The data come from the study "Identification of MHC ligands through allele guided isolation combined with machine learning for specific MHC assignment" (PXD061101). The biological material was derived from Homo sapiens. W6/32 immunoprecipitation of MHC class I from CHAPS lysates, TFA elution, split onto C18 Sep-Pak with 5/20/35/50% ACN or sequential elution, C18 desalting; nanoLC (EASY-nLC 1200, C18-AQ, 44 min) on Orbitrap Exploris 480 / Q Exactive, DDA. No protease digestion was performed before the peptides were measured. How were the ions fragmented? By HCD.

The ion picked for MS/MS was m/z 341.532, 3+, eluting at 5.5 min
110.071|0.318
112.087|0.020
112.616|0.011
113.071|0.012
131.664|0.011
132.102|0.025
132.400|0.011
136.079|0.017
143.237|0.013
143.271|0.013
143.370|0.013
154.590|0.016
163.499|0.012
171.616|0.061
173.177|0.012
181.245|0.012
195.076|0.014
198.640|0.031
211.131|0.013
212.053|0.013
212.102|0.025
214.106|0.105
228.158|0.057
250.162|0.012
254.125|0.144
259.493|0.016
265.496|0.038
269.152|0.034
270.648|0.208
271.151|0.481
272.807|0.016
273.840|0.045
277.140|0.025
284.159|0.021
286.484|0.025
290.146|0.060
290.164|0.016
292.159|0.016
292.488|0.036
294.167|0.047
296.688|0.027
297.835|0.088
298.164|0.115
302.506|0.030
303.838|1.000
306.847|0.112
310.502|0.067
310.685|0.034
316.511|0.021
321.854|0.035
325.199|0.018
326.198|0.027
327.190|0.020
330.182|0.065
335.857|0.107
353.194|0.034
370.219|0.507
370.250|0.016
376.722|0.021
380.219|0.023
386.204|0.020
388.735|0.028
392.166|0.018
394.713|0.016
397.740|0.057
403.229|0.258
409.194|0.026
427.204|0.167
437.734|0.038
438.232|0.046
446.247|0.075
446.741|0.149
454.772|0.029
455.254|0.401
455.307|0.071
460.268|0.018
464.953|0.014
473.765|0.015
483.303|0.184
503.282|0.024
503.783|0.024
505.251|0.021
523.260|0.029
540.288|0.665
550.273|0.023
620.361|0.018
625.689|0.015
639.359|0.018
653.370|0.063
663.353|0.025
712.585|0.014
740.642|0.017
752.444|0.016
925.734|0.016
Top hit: NRVIHRDL
P(correct): 60%
Close rivals: RNVLHRDL - 35%
Annotated peaks, assuming the first: 540.288 (y4) | 370.219 (b3) | 271.151 (b2) | 110.071 (immonium H) | 403.229 (y3) | 270.648 (y4++) | 483.303 (b4) | 254.125 (b2-NH3) | 335.857 (p-NH3+++) | 446.247 (b7++) | 455.307 (a4) | 653.370 (y5) | 294.167 (int. HR) | 437.734 (b7-NH3++) | 310.685 (b5++) | 353.194 (b3-NH3) | 454.772 (y7++) | 523.260 (y4-NH3) | 388.735 (b6++) | 409.194 (int. HRD) | 132.102 (y1) | 380.219 (b6-NH3++) | 376.722 (y6++) | 327.190 (y5++) | 386.204 (y3-NH3) | 112.087 (immonium R-NH3) | 620.361 (b5) | 136.079 (b2++) | 752.444 (y6)